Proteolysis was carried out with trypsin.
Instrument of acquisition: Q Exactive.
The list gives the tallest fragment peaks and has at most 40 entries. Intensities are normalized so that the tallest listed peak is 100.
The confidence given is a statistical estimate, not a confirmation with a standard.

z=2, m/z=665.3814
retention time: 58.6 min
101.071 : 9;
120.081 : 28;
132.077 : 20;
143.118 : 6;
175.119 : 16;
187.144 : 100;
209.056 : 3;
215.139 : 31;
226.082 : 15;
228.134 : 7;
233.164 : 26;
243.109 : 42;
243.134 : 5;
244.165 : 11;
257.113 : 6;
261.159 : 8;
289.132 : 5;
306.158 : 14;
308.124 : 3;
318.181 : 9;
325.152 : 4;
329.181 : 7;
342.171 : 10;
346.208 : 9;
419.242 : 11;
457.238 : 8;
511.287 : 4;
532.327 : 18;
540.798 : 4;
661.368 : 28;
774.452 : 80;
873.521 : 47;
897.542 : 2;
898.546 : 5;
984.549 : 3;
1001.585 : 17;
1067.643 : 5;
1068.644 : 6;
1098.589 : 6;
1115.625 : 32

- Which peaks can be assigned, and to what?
  175.119 y1, 306.158 y2, 419.242 y3, 532.327 y4, 661.368 y5, 774.452 y6, 873.521 y7, 1001.585 y8, 1115.625 y9, 215.139 b2, 329.181 b3, 457.238 b4, 289.132 y2-NH3, 984.549 y8-NH3, 1098.589 y9-NH3, 187.144 a2, 228.134 int. LN, 243.109 int. NQ, 243.134 int. IE, 101.071 immonium Q

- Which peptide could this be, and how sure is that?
  TLNQVIELLMR
ID confidence: 0.99
Other candidates: -

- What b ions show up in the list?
  b2, b3 and b4.